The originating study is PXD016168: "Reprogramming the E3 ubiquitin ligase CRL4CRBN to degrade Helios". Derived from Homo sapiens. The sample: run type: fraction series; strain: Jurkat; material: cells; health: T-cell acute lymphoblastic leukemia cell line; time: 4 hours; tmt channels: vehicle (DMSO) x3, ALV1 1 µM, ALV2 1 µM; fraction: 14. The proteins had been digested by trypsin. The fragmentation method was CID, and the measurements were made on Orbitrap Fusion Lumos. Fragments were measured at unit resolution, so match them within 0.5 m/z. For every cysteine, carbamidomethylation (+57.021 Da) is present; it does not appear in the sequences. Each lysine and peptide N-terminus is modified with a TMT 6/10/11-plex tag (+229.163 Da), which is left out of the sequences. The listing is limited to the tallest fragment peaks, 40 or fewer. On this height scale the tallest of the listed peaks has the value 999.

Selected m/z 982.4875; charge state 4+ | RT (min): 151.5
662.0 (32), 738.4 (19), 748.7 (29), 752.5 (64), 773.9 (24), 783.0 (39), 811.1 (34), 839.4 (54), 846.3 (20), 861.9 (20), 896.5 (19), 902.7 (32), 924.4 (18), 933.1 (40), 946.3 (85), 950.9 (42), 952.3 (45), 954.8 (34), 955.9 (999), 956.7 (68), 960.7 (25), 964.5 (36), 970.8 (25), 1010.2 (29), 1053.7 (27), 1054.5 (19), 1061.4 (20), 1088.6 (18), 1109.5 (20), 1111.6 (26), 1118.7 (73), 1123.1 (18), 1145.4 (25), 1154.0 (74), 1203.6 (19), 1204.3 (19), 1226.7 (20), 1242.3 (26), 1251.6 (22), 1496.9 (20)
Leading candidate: LM[+15.9949]PSAPVNTTTYVADTESEQADTWDLSERPK
Assignment confidence: very likely
Elemental formula: C164[13C]8H270N40[15N]2O60S
Calculated monoisotopic mass: 3925.9297 Da
Precursor mass error: -2.2 ppm
Cleavages seen: 6 of 30
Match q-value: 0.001
Neutral mass: 3925.921 Da
Residues the ladder does not order: L1-V13, A14-T16, E19-Q20, D22-K31
Peak annotations: 773.9 -> y11++, 902.7 -> y13++, 946.3 -> y14++, 954.8 -> b16++, 1053.7 -> b18-H2O++, 1154.0 -> y18++, 1226.7 -> b21++